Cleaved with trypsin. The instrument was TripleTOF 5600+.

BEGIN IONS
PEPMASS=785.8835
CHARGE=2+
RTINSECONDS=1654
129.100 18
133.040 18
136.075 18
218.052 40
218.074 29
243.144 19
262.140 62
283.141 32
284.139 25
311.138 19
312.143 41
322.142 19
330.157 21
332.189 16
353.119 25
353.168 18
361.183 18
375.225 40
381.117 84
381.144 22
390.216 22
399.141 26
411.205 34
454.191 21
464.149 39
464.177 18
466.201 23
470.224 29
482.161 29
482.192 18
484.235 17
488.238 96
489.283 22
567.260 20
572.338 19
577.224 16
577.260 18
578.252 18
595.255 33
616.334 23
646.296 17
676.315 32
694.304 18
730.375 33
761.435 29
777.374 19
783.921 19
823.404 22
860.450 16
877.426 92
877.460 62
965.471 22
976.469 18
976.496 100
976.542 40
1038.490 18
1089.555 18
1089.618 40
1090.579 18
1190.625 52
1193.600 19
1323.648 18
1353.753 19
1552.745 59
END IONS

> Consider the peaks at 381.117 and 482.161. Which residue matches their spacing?
The spacing comes out at 101.044. That corresponds to threonine (T), residue mass 101.048.

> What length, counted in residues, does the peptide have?
13 amino acid residues.

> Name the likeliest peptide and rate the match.
C[Carbamidomethyl]GYTLVFNKPEDK (near certain, 99%)

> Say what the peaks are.
976.496 is y8, 488.238 is y4, 877.426 is y7, 381.117 is b3, 262.140 is y2, 1190.625 is y10, 464.149 is b4-H2O, 595.255 is b5, 730.375 is y6, 676.315 is b6-H2O, 482.161 is b4, 470.224 is y4-H2O, 353.119 is a3, 616.334 is y5, 567.260 is a5, 777.374 is p-NH3(2+), 133.040 is a1, 129.100 is y1-H2O, 136.075 is Y immonium, 361.183 is int VFN, 694.304 is b6, 646.296 is b11-H2O(2+)

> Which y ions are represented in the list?
y2, y4, y5, y6, y7, y8 and y10.

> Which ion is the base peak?
m/z 976.496 represents y8, namely the last 8 residues (VFNKPEDK), charge 1+.

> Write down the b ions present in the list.
b3, b4, b5 and b6.

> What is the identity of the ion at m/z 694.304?
It is b6 at m/z 694.304: the first 6 residues (CGYTLV), charge 1+.